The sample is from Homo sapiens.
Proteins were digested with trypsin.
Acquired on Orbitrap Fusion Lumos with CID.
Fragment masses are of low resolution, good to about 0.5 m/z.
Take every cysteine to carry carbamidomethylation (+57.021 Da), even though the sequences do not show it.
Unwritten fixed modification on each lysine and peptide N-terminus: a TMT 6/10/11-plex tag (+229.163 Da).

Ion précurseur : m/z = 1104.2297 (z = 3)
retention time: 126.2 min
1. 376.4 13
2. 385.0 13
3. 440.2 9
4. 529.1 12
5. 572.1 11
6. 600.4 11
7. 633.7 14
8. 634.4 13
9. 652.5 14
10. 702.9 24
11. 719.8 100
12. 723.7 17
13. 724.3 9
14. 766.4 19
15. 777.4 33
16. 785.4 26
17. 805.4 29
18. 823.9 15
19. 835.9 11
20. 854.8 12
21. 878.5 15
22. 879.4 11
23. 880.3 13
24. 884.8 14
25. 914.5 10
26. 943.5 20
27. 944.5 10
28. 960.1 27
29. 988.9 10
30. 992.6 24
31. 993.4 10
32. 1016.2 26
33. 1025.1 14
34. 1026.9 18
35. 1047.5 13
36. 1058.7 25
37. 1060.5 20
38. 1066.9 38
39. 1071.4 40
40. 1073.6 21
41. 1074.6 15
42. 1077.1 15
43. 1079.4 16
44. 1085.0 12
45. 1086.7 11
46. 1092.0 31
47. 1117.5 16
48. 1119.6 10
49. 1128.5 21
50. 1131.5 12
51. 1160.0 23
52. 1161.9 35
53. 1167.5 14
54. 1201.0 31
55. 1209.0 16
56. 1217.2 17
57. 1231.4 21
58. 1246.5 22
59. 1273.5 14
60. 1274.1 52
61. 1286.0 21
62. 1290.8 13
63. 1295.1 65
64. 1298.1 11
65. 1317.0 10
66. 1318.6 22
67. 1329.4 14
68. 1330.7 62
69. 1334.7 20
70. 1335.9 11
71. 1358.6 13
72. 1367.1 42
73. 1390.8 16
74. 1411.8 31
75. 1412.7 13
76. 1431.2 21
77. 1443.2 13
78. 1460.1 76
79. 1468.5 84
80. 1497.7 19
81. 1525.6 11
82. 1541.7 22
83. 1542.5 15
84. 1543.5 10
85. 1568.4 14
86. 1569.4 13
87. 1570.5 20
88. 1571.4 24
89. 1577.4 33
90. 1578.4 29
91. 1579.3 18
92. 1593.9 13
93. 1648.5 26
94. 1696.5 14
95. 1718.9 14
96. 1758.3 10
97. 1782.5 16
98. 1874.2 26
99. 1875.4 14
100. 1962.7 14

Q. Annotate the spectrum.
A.
376.4 → y1 +K
652.5 → y3 +YL
719.8 → y10^2
777.4 → y11^2 +D
988.9 → y14^2 +YNF
1117.5 → y16^2 +QQ
1217.2 → y18^2 +IS
1274.1 → y19^2 +I
1367.1 → y21^2 +GE
1460.1 → y22^2 +W
878.5 → b5
1334.7 → b9
1497.7 → b10 +Y
880.3 → b12^2 +NF
1295.1 → b19^2
1411.8 → b21^2 +AY
1468.5 → b22^2 +L
634.4 → y3-18
1060.5 → b7-18
879.4 → b5 isotope

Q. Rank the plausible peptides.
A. YWGEIISQQYNFDRDNTEVAYLK, probability 99%

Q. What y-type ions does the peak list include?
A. y1, y3, y10, y11, y14, y16, y18, y19, y21 and y22.